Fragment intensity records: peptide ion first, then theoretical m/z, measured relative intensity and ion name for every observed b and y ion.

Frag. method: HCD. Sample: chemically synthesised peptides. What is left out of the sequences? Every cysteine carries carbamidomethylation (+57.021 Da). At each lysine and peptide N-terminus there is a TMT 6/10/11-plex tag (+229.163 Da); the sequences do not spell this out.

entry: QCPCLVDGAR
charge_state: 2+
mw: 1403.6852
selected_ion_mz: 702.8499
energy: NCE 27
mz: [175.119, 303.178, 358.229, 418.204, 517.273, 518.259, 524.239, 775.343, 887.440, 888.427, 987.495, 1047.471, 1102.522, 1159.544, 1230.581]
intensity: [15, 100, 21, 3, 2, 18, 1, 4, 9, 10, 5, 6, 30, 2, 2]
ann: ["y1+", "y3+", "b1+", "y4+", "y5+", "b2+", "y9++", "b4+", "y8+", "b5+", "b6+", "y9+", "b7+", "b8+", "b9+"]

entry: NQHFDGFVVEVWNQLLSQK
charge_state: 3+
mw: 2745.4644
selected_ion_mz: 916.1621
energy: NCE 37
mz: [305.169, 344.213, 376.276, 378.703, 436.217, 464.727, 472.272, 504.334, 538.262, 587.796, 591.366, 609.331, 637.330, 701.851, 704.450, 751.385, 756.399, 817.534, 871.426, 945.593, 1059.636, 1075.516, 1174.584, 1245.715, 1273.653, 1402.695]
intensity: [7, 6, 100, 4, 16, 58, 13, 18, 81, 66, 62, 13, 23, 47, 47, 13, 11, 31, 15, 11, 12, 24, 18, 13, 11, 9]
ann: ["b3++", "b1+", "y1+", "b4++", "b5++", "b6++", "b2+", "y2+", "b7++", "b8++", "y3+", "b3+", "b9++", "b10++", "y4+", "b11++", "b4+", "y5+", "b5+", "y6+", "y7+", "b7+", "b8+", "y8+", "b9+", "b10+"]

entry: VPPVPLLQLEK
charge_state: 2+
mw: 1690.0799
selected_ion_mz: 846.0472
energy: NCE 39
mz: [329.239, 376.276, 426.291, 505.318, 535.345, 584.879, 618.402, 622.413, 633.405, 681.932, 746.461, 832.549, 859.545, 945.633, 972.629, 1069.682, 1168.750, 1265.803, 1362.856]
intensity: [100, 24, 7, 18, 14, 2, 21, 10, 2, 68, 19, 2, 13, 1, 3, 52, 4, 7, 29]
ann: ["b1+", "y1+", "b2+", "y2+", "y7++", "y8++", "y3+", "b4+", "y9++", "y10++", "y4+", "b6+", "y5+", "b7+", "y6+", "y7+", "y8+", "y9+", "y10+"]

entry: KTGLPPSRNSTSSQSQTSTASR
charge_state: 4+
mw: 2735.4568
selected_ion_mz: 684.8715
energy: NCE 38
mz: [175.119, 294.218, 344.742, 373.252, 429.794, 434.236, 478.321, 521.268, 591.340, 622.315, 626.968, 634.027, 663.037, 705.723, 739.406, 750.374, 837.406, 854.789, 858.581, 891.422, 939.949, 950.536, 1052.497, 1075.525]
intensity: [30, 20, 10, 50, 100, 10, 10, 30, 10, 50, 10, 30, 30, 20, 20, 30, 40, 20, 20, 20, 80, 10, 10, 10]
ann: ["y1+", "b1++", "b2++", "b3++", "b4++", "y4+", "b5++", "y5+", "b13+++", "y6+", "y18+++", "b14+++", "b15+++", "b16+++", "b17+++", "y7+", "y8+", "b21+++", "b4+", "y17++", "y18++", "b14++", "y10+", "y21++"]